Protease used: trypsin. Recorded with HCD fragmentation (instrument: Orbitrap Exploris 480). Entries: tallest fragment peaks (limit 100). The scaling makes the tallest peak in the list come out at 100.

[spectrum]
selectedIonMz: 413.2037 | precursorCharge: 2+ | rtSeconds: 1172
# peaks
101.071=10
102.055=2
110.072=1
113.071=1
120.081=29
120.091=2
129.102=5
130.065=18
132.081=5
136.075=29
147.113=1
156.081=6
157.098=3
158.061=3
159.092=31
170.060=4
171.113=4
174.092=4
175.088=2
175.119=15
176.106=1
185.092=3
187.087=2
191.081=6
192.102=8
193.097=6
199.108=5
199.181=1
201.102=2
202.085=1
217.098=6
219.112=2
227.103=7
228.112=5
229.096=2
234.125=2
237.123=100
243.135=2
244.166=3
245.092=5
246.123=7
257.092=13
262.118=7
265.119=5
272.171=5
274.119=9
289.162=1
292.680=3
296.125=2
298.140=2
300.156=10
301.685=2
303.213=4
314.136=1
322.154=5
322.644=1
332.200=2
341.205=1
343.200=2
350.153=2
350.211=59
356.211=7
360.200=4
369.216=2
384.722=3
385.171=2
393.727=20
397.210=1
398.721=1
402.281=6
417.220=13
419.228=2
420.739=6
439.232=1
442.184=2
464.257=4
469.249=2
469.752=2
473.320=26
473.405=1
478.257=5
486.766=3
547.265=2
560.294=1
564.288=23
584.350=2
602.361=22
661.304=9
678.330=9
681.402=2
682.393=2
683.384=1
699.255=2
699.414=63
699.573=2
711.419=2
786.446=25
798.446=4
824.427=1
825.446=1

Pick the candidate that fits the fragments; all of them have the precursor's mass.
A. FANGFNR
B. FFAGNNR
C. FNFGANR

Candidate C. Ion matches (b and y): 4 for A, 3 for B and 7 for C.

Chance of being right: 99%
Ion assignments: 120.081 [immonium F], 175.119 [y1], 234.125 [a2], 245.092 [b2-NH3], 262.118 [b2], 289.162 [y2], 360.200 [y3], 417.220 [y4], 547.265 [y5-NH3], 564.288 [y5], 661.304 [y6-NH3], 678.330 [y6]